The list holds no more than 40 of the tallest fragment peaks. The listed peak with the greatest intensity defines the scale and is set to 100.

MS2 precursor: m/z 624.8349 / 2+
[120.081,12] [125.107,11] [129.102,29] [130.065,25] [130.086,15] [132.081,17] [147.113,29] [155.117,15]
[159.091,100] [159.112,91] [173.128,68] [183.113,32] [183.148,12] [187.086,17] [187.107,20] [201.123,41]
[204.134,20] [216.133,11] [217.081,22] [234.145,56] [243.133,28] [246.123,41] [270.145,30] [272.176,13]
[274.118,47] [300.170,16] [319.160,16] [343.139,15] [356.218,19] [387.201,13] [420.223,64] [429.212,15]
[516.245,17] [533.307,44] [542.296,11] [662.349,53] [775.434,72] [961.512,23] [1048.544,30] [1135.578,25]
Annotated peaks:
129.102: y1-H2O
130.086: y1-NH3
147.113: y1
159.091: immonium W
173.128: a2
183.113: b2-H2O
201.123: b2
216.133: y2-H2O
234.145: y2
243.133: int LE
246.123: int SW-CO
270.145: b3-H2O
272.176: int WL-CO
274.118: int SW
300.170: int WL
356.218: int LEL
387.201: int SWL
420.223: y3
429.212: int WLE
516.245: int SWLE
533.307: y4
542.296: int WLEL
662.349: y5
775.434: y6
961.512: y7
1048.544: y8
1135.578: y9
Proposed peptide: LSSWLELWSK (prob. 99%)
Mods: none | Elemental formula: C60H89N13O16 | Calculated monoisotopic mass: 1247.6550 Da | Precursor mass error: +0.2 ppm | Backbone bonds with an ion: 9 of 9 | Protein match: J domain-containing protein CG6693 (CG6693, Q9VGR7) | Location: 94-103

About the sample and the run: The sample is from Drosophila melanogaster. Proteolytic enzyme: trypsin. Fragmentation by HCD; spectra measured on Q Exactive.